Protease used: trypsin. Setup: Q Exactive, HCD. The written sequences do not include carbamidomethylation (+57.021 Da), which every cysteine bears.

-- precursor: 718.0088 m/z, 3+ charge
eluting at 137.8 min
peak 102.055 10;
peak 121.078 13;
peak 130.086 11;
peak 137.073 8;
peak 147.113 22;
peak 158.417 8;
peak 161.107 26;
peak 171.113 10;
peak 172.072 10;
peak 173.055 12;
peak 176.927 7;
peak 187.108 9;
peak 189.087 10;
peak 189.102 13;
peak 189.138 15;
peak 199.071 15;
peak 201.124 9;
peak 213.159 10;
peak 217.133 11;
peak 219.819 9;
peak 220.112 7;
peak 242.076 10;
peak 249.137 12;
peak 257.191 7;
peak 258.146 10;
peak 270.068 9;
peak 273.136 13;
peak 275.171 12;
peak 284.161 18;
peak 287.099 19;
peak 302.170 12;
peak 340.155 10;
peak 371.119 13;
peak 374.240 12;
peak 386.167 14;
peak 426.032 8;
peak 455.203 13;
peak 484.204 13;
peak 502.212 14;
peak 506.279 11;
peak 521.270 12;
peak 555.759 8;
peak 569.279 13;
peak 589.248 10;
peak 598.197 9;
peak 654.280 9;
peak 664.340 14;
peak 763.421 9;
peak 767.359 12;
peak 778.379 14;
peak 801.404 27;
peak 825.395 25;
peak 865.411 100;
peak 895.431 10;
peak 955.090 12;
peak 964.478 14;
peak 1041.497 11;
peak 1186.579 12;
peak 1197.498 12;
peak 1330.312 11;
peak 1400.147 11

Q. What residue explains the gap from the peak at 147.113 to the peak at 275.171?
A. Difference 128.058, in line with glutamine (Q) (residue mass 128.059).

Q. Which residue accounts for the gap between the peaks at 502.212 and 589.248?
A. The match is serine (S): gap 87.036, residue mass 87.032.

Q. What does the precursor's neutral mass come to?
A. A neutral mass of 2151.005 Da follows from (m/z − 1.00728) × 3.

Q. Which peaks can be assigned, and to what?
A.
m/z 102.06: Imm-E
m/z 130.09: y1-NH3
m/z 147.11: y1
m/z 173.06: b2
m/z 242.08: b3-H2O
m/z 258.15: y2-NH3
m/z 275.17: y2
m/z 284.16: internal LST-H2O
m/z 287.10: internal GND
m/z 302.17: internal LST
m/z 371.12: b4-H2O
m/z 374.24: y3
m/z 386.17: internal VGND
m/z 484.20: b5-H2O
m/z 502.21: b5
m/z 521.27: y4
m/z 589.25: b6
m/z 778.38: y6
m/z 801.40: y7-CH4SO
m/z 865.41: y7
m/z 964.48: y8

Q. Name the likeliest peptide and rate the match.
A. DGSELSTIVGNDVSEQM[Oxidation]VQK
How sure: high

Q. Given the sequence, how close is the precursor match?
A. Referenced to the computed m/z of 718.0073, the error is +2.1 ppm.

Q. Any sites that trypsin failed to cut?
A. It has none.

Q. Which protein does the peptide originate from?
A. ATP-grasp domain-containing protein (PHYPA_028352, A0A2K1IK56), residues 448 to 467.